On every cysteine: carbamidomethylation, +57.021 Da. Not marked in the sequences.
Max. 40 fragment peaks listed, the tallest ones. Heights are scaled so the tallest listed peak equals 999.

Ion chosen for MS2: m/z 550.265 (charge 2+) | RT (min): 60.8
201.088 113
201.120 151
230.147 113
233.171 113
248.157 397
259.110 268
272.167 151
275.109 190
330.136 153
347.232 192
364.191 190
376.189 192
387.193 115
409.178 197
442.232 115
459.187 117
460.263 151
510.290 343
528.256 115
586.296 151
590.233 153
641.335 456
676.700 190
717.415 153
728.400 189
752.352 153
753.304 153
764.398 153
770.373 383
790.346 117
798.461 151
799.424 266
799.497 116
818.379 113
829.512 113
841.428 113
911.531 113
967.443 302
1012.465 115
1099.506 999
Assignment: [Gln->pyro-Glu]-QFAEMYVTK (90%)
Modifications: cyclisation to pyroglutamate on the N-terminus | Cleavages seen: 6 of 8 | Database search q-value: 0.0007 | Measured neutral mass: 1098.515 Da | Residues whose order the peaks leave open: Q1-F2, T8-K9
Matched peaks:
mz,ion
230.147,y2-H2O
248.157,y2
259.110,b2
347.232,y3
364.191,internal YVT
459.187,b4
510.290,y4
590.233,b5
641.335,y5
752.352,y6-H2O
753.304,b6
770.373,y6
841.428,y7

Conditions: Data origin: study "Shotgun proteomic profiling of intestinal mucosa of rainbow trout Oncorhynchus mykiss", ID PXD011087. Sample species: Oncorhynchus mykiss. The sample: material: posterior intestinal mucosa; treatment: Yersinia ruckeri biotype 2 (A7959-11) bath exposure; time: 3 days post exposure; extract: FASP tryptic digest. Cleaved with trypsin. MS/MS acquired on TripleTOF 5600.